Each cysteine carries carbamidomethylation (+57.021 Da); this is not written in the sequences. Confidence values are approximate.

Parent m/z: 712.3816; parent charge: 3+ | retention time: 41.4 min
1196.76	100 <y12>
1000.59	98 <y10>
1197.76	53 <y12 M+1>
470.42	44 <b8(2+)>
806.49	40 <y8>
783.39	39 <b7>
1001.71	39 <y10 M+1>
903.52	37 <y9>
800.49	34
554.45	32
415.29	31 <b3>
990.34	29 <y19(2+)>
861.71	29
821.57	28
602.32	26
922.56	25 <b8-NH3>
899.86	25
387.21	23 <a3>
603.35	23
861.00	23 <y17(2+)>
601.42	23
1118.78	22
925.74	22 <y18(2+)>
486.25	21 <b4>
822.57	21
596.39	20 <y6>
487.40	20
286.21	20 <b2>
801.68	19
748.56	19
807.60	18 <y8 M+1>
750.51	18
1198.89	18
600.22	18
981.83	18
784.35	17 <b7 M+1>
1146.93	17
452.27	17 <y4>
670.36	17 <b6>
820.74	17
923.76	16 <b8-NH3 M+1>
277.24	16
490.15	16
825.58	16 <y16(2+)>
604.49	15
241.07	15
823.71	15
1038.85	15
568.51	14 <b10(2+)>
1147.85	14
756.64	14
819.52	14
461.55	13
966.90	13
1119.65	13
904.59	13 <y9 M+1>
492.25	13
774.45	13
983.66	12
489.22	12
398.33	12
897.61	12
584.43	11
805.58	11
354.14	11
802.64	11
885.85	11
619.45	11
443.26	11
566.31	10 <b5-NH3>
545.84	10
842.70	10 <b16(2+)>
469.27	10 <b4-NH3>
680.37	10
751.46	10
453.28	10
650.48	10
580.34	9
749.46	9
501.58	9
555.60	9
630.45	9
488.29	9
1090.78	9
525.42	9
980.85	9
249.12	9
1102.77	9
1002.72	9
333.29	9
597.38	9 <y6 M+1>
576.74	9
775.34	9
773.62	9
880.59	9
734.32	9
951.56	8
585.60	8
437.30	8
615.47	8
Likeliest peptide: REEAPSLRPVPPPISGGGYR - near certain
Chemical formula: C94H151N29O28
Monoisotopic mass: 2134.1283 Da
Mass error: -2.5 ppm
Explained intensity: 46%
Bonds covered: 12 of 19
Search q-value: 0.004
Neutral mass: 2134.123 Da

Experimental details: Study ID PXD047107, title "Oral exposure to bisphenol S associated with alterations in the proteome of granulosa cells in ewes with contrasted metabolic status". Sample source (organism): Ovis aries. The peptides come from proteins digested with trypsin. Spectra were acquired on LTQ Orbitrap Velos. Low-resolution MS/MS; allow 0.5 m/z on fragment masses.